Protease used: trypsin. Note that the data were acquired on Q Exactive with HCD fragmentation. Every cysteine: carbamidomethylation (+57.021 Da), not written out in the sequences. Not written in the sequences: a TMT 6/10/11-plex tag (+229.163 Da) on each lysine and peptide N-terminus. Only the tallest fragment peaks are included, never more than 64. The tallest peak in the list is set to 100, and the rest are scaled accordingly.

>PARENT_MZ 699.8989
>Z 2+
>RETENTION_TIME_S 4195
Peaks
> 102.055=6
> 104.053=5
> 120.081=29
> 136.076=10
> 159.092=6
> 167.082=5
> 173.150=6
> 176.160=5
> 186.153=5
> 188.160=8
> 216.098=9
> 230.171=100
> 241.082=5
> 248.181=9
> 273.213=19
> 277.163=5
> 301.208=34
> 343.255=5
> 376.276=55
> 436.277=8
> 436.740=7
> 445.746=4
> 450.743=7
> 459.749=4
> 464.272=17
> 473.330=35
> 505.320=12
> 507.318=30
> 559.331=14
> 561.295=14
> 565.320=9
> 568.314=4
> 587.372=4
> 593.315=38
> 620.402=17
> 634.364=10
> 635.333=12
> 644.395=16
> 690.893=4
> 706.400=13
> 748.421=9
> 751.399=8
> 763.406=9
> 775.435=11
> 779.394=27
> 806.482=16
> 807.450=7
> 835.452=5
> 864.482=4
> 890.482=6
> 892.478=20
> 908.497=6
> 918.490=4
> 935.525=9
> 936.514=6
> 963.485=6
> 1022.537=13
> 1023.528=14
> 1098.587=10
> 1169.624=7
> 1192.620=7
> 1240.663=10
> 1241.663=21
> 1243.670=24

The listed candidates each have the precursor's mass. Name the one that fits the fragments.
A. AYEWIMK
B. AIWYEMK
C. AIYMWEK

Answer: A

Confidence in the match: 0.99
Interpreted peaks:
102.055 imm(E)
104.053 imm(M)
136.076 imm(Y)
159.092 imm(W)
230.171 whole tag
273.213 a1
301.208 b1
376.276 y1
436.277 a2
459.749 y5-NH3++
464.272 b2
507.318 y2
565.320 a3
593.315 b3
620.402 y3
690.893 precursor-H2O++
751.399 a4
779.394 b4
806.482 y4
864.482 a5
892.478 b5
918.490 y5-NH3
935.525 y5
1023.528 b6
1098.587 y6
Likely also present: ISEFTTNLAEEEEK, 3+, precursor 700.04. Ions: y2 505.320, b3 559.331, y3 634.364, b4 706.400, y4 763.406, b5 807.450, b6 908.497, y6 963.485, b7 1022.537